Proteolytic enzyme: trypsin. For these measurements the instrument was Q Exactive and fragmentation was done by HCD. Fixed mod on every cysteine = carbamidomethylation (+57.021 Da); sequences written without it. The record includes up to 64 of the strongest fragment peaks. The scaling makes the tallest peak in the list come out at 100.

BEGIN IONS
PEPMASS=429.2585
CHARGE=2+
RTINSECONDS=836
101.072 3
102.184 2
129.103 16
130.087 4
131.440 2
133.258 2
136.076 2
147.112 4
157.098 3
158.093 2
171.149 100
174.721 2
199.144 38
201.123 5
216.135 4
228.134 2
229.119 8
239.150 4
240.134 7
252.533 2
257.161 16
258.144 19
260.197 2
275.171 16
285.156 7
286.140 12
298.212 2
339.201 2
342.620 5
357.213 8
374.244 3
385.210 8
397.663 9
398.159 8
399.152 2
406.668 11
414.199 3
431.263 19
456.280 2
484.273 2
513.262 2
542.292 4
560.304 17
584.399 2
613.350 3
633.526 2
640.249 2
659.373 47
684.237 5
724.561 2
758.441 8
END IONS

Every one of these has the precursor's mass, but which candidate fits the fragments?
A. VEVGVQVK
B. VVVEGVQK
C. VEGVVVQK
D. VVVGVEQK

B, VVVEGVQK. b and y ions with a match: 6 for A, 11 for B, 8 for C and 7 for D.

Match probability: 0.99
Peak identities:
* 101.072 = immonium Q
* 129.103 = y1-H2O
* 130.087 = y1-NH3
* 147.112 = y1
* 157.098 = internal GV
* 171.149 = a2
* 199.144 = b2
* 201.123 = internal VE-CO
* 216.135 = y4++
* 228.134 = internal VQ
* 229.119 = internal VE
* 257.161 = y2-H2O
* 258.144 = y2-NH3
* 275.171 = y2
* 285.156 = internal GVQ
* 286.140 = internal VEG
* 298.212 = b3
* 357.213 = y3-NH3
* 374.244 = y3
* 385.210 = internal VVEG
* 414.199 = internal EGVQ
* 431.263 = y4
* 456.280 = a5
* 484.273 = b5
* 542.292 = y5-H2O
* 560.304 = y5
* 659.373 = y6
* 758.441 = y7